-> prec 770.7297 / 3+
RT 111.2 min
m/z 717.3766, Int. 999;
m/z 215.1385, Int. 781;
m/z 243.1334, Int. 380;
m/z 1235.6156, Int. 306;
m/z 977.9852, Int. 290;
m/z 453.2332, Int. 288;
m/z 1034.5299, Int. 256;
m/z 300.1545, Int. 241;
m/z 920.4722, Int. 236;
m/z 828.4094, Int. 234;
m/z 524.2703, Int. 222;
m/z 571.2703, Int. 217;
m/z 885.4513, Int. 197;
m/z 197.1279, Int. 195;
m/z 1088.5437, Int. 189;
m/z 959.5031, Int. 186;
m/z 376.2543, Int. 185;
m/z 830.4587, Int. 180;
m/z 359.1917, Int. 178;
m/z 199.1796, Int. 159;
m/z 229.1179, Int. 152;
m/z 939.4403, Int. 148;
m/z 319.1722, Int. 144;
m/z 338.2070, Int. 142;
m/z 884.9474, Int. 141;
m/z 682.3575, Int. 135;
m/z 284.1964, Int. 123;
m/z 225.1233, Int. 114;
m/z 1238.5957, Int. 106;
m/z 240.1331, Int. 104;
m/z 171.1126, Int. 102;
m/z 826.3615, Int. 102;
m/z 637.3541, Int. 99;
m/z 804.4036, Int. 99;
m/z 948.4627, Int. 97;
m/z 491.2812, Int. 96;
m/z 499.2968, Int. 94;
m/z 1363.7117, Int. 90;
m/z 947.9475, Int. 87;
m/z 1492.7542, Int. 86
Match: ELLDALYEKFEELPEDTKK 99%
Elemental formula: C105H164N22O36
Calculated monoisotopic mass: 2309.1679 Da
Error: -0.3 ppm
Cleavages seen: 14 of 18
Protein match: Metal-dependent carboxypeptidase (BATR1942_08895, A0ABN3ZD92)
Protein positions: 65-83
Taxon: Bacillus atrophaeus
Neutral mass: 2309.167 Da
Order taken from the database: E1-L2, P14-E15, T17-K19
Assignments:
- y6, 717.3766
- a2, 215.1385
- b2, 243.1334
- y10, 1235.6156
- y16++, 977.9852
- b4-H2O, 453.2332
- y17++, 1034.5299
- int(LDA), 300.1545
- y15++, 920.4722
- y13++, 828.4094
- b5-H2O, 524.2703
- int(PEDTK), 571.2703
- y14++ isotope, 885.4513
- y9, 1088.5437
- y8, 959.5031
- y3, 376.2543
- y7, 830.4587
- y6++, 359.1917
- int(LD), 229.1179
- b3-H2O, 338.2070
- y14++, 884.9474
- y11++, 682.3575
- b2-H2O, 225.1233
- b6-H2O, 637.3541
- y4, 491.2812
- y11, 1363.7117
- y12, 1492.7542

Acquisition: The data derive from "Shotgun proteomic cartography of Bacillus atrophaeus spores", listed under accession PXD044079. Material from Bacillus atrophaeus ATCC 9372 was analysed. Conditions of this sample: strain: ATCC 9372; material: spores; extract: SDS-PAGE single band, trypsin digest. The peptides come from proteins digested with trypsin. The data come from Q Exactive HF.